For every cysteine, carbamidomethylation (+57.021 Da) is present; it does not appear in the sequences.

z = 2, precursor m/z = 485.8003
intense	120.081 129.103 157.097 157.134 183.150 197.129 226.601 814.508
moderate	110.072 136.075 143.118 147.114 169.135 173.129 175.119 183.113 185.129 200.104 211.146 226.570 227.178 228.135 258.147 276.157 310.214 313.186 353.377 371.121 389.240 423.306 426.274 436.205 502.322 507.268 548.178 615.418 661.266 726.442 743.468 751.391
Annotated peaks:
a2	129.103
y7	814.508
b2	157.097
y6	743.468
y1	147.114
y3	389.240
y5	615.418
AQ internal	200.104
b3	228.135
y6-NH3	726.442
AQL internal	313.186
y2-H2O	258.147
y2	276.157
LL internal	227.178
y4	502.322
AQLL internal	426.274
Assignment: GVAQLLIEK
Chance of being right: 0.99
Next best: none in contention
Formula: C44H79N11O13; Mass error: +0.2 ppm; Matched intensity: 48%; Bonds covered: 7 of 8; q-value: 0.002; Order not fixed by the main ion series: G1-V2

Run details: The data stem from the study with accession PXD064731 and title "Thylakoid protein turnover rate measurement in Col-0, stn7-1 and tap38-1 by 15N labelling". Sample: Arabidopsis thaliana. The sample: strain: Col-0; genotype: wild type; treatment: 15N metabolic labelling. Protease used: trypsin. Peptides were fragmented with HCD and the spectra were recorded on Orbitrap Exploris 240.